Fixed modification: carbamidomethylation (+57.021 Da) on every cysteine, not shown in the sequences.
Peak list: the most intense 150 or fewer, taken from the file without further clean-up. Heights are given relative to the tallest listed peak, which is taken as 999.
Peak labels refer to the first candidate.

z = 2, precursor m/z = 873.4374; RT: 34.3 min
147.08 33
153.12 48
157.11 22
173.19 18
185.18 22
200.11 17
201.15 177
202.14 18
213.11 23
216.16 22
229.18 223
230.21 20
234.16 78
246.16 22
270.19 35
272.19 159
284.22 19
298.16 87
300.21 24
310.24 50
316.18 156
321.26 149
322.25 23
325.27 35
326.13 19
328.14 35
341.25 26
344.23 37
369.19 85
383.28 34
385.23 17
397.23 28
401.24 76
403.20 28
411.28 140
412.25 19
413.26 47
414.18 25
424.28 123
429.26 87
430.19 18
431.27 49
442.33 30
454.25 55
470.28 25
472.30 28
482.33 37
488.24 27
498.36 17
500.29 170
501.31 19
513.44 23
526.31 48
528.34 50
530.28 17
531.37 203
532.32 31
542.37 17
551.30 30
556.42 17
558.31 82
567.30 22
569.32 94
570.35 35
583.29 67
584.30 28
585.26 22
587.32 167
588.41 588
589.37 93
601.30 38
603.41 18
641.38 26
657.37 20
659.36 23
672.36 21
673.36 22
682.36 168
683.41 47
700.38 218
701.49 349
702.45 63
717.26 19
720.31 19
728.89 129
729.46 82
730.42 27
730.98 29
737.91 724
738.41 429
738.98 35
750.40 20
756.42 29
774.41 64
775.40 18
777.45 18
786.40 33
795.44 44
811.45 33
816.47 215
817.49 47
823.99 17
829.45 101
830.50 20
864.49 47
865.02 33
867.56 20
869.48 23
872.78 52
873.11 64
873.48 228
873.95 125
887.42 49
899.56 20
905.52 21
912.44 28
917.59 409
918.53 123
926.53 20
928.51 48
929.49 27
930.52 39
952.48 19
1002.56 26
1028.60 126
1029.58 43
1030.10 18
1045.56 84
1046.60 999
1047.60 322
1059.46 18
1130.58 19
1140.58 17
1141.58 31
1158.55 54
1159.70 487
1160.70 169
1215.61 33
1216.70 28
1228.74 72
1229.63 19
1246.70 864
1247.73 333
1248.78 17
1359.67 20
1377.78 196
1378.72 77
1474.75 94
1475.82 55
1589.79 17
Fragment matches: 147.08 -> y1 +K; 234.16 -> y2 +S; 321.26 -> y3 +S; 531.37 -> y5 +PL; 588.41 -> y6 +G; 701.49 -> y7 +I; 816.47 -> y8 +D; 917.59 -> y9 +T; 1046.60 -> y10 +E; 1159.70 -> y11 +I; 1246.70 -> y12 +S; 1377.78 -> y13 +M; 1474.75 -> y14 +P; 737.91 -> y14²⁺; 795.44 -> y15²⁺ +D; 157.11 -> b2 +VG; 272.19 -> b3 +D; 369.19 -> b4 +P; 500.29 -> b5 +M; 587.32 -> b6 +S; 700.38 -> b7 +I; 829.45 -> b8 +E; 930.52 -> b9 +T; 1045.56 -> b10 +D; 1158.55 -> b11 +I; 1215.61 -> b12 +G; 216.16 -> y2-H2O; 513.44 -> y5-H2O; 1028.60 -> y10-H2O; 1228.74 -> y12-H2O; 728.89 -> y14-H2O²⁺; 482.33 -> b5-H2O; 569.32 -> b6-H2O; 682.36 -> b7-H2O; 811.45 -> b8-H2O; 912.44 -> b9-H2O; 1140.58 -> b11-H2O; 341.25 -> a4; 472.30 -> a5; 672.36 -> a7; 864.49 -> parent-H2O²⁺; 501.31 -> b5 M+1; 532.32 -> y5 M+1; 589.37 -> y6 M+1; 683.41 -> b7-H2O M+1; 702.45 -> y7 M+1; 817.49 -> y8 M+1; 830.50 -> b8 M+1; 918.53 -> y9 M+1; 1047.60 -> y10 M+1; 1160.70 -> y11 M+1; 1216.70 -> b12 M+1; 1247.73 -> y12 M+1; 1378.72 -> y13 M+1; 1475.82 -> y14 M+1
Candidate sequences: {"VGDPMSIETDIGPLSSK": "99%"}
Mods: none
Elemental formula: C74H124N18O28S
Precursor mass error: +2.8 ppm
Intensity explained: 67%
From protein: Aldehyde dehydrogenase (Nmar_1608, A9A626)
Location: 270-286
Organism: Nitrosopumilus maritimus

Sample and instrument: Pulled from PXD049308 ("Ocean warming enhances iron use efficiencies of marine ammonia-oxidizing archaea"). Sample source (organism): Nitrosopumilus maritimus SCM1. Experimental condition: strain: SCM1; material: whole cells; medium: trace metal clean medium with 1 mM ammonia. The protease used was trypsin. The instrument in this experiment was Orbitrap Fusion. Low-resolution MS/MS; allow 0.5 m/z on fragment masses.